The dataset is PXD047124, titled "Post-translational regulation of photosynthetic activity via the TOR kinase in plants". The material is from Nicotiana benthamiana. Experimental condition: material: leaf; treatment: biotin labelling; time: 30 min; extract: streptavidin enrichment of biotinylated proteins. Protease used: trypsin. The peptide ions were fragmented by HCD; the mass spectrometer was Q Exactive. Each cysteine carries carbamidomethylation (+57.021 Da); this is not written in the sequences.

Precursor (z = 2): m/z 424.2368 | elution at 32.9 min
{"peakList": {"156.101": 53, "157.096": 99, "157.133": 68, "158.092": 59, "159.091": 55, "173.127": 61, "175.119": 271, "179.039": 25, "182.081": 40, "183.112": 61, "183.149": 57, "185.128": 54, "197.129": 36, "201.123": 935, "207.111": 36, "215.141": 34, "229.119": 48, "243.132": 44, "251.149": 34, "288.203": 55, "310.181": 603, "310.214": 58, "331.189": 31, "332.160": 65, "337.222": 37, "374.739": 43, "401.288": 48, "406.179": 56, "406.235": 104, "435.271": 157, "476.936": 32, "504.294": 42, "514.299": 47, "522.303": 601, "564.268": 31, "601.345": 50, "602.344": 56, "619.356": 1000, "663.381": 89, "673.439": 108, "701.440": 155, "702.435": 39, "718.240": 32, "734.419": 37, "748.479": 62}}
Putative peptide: DLPSFLR (0.90); DLPSFIR (0.05)
The I/L forms fit the peaks equally well.
Modified residues: none; Elemental formula: C39H62N10O11; Calculated monoisotopic mass: 846.4600 Da; Precursor mass error: -1.1 ppm; Explained intensity: 68%; Bond coverage: 5 of 6; Measured neutral mass: 846.459 Da; Order taken from the database: D1-L2
Explained peaks, taking the likeliest candidate: y1-NH3 (158.092) | y1 (175.119) | a2 (201.123) | b2 (229.119) | y2 (288.203) | y5²⁺ (310.181) | internal PSF (332.160) | y3 (435.271) | y4-H2O (504.294) | y4 (522.303) | y5-H2O (601.345) | y5 (619.356)